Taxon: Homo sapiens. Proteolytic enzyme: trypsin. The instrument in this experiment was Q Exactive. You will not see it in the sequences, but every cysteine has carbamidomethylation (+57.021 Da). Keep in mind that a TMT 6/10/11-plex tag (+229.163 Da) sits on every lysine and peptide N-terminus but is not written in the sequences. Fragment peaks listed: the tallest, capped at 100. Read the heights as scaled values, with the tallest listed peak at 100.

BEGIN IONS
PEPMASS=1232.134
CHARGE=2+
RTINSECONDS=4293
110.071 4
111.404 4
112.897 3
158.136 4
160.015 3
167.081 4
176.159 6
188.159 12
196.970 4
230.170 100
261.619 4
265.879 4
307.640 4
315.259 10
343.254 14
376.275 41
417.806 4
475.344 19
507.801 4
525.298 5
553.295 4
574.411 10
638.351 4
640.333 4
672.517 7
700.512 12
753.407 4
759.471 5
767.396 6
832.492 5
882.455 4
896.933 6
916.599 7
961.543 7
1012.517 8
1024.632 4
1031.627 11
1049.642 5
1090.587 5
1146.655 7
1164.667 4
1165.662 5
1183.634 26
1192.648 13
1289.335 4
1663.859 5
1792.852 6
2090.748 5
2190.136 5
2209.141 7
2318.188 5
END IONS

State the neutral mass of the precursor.
2462.253 Da, from (m/z − 1.00728) × 2.

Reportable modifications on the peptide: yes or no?
Yes, this peptide has phosphorylation on S4.

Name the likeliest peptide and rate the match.
LKFS(ph)DDEEEEEVVK
Confidence in the match: near certain
Other possibilities: none found

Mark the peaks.
  230.170 cleaved tag
  315.259 a1
  343.254 b1
  376.275 y1
  475.344 y2
  574.411 y3
  638.351 b7-H3PO4++
  672.517 a2
  700.512 b2
  767.396 b9-H3PO4++
  832.492 y5
  916.599 b4-H3PO4
  961.543 y6
  1031.627 b5-H3PO4
  1090.587 y7
  1146.655 b6-H3PO4

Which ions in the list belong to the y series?
y1, y2, y3, y5, y6 and y7.

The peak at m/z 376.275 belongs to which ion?
It is y1 at m/z 376.275: the last residue (K), charge 1+.